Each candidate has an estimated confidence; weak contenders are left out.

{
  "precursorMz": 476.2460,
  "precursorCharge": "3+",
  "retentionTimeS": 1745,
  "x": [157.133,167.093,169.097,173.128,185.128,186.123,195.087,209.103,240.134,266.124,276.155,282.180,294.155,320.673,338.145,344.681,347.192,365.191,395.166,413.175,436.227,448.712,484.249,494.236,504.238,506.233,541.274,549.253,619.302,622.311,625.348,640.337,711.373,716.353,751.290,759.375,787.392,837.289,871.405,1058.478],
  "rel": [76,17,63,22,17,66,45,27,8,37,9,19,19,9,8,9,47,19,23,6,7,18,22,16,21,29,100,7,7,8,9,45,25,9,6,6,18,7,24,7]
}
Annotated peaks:
- 276.155: y(2)
- 347.192: y(3)
- 484.249: y(4)
- 541.274: y(5)
- 640.337: y(6)
- 320.673: y(6)^2
- 711.373: y(7)
- 871.405: y(8)
- 185.128: b(2)
- 716.353: b(5)
- 787.392: b(6)
- 157.133: a(2)
- 167.093: internal-GH-28
- 195.087: internal-GH
- 209.103: internal-HA
- 266.124: internal-GHA
- 294.155: internal-VGH
- 338.145: internal-HAE
- 365.191: internal-AVGH
- 395.166: internal-GHAE
Possible peptides: {"AIK[Carbamidomethyl]WC[Carbamidomethyl]AVGHAEK": "moderate, 75%"}

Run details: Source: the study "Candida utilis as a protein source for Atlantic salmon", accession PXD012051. Sample species: Salmo salar. Enzyme used for proteolysis: trypsin. For these measurements the instrument was Q Exactive.